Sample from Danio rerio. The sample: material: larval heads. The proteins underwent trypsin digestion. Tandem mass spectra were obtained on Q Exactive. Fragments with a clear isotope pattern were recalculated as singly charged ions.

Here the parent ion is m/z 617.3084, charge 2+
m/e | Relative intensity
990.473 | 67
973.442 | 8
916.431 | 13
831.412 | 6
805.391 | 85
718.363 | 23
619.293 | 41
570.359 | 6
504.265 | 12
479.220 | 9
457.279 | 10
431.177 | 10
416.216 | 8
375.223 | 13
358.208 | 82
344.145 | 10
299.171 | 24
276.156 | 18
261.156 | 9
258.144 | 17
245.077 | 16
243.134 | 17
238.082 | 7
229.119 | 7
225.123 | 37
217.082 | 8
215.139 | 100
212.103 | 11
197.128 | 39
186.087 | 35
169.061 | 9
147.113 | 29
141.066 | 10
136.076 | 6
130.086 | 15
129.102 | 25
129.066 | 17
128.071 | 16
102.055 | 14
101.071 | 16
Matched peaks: 101.071 (immonium Q) | 102.055 (a1) | 129.102 (y1-H2O) | 130.086 (y1-NH3) | 147.113 (y1) | 186.087 (int GQ) | 215.139 (a2) | 217.082 (int DE-CO) | 225.123 (b2-H2O) | 229.119 (int EV) | 243.134 (b2) | 245.077 (int DE) | 258.144 (y2-H2O) | 276.156 (y2) | 299.171 (int LGQ) | 344.145 (int VDE) | 375.223 (y3) | 431.177 (int SVDE) | 504.265 (y4) | 619.293 (y5) | 718.363 (y6) | 805.391 (y7) | 916.431 (y8-NH3) | 973.442 (y9-NH3) | 990.473 (y9)
Hits:
* ELGQSVDEVEK via the M+1 peak [90%]
* SSEM[+15.9949]NVLVPNK [5%]
The evidence is split between these peptides.
Monoisotopic mass: 1231.5932 Da
Backbone bonds with an ion: 8 of 10
Stretches of unproven order: E1-L2, G3-Q4